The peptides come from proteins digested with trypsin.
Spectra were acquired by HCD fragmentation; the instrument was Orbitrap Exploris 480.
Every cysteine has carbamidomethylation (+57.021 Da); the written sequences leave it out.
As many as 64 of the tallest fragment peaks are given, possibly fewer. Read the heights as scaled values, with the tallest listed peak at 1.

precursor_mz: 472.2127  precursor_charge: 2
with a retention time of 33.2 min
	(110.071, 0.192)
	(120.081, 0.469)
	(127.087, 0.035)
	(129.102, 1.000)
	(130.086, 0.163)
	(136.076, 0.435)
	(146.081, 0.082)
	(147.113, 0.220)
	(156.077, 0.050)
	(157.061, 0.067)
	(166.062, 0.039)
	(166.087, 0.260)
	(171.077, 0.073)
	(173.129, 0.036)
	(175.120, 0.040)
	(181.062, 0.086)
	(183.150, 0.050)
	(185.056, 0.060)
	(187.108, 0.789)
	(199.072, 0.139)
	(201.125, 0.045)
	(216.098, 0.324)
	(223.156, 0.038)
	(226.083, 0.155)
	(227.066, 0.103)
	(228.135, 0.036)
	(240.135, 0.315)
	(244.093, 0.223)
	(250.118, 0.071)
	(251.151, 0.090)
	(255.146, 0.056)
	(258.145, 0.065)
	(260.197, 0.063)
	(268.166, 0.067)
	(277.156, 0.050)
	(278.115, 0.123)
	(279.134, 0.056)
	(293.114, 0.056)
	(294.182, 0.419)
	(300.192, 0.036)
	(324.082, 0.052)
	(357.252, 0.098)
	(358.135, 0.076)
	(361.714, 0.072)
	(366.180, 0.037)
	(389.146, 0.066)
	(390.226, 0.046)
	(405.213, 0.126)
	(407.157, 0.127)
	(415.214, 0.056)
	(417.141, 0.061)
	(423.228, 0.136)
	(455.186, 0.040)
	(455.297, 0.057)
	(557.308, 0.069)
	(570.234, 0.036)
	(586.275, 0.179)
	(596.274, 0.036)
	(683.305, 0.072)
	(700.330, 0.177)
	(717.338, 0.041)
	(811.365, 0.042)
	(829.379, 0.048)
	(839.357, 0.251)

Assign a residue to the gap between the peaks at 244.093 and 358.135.
The observed gap, 114.042, agrees with the residue mass of asparagine (N), 114.043.

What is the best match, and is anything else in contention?
#1 NENYEKF (prob. 99%)

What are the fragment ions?
* 166.087 = y1
* 294.182 = y2
* 423.228 = y3
* 700.330 = y5
* 829.379 = y6
* 244.093 = b2
* 358.135 = b3
* 277.156 = y2-NH3
* 405.213 = y3-H2O
* 683.305 = y5-NH3
* 811.365 = y6-H2O
* 226.083 = b2-H2O
* 227.066 = b2-NH3
* 216.098 = a2
* 389.146 = ENY-H2O internal
* 407.157 = ENY internal
* 120.081 = imm F
* 136.076 = imm Y

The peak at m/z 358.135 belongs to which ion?
For m/z 358.135, the assignment is b3: the first 3 residues (NEN), charge 1+.

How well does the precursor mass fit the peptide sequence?
With a calculated m/z of 472.2114, the error comes to +2.7 ppm.

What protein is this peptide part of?
Fatty acid-binding protein, intestinal (fabp2, Q8AX65), residues 12 to 18.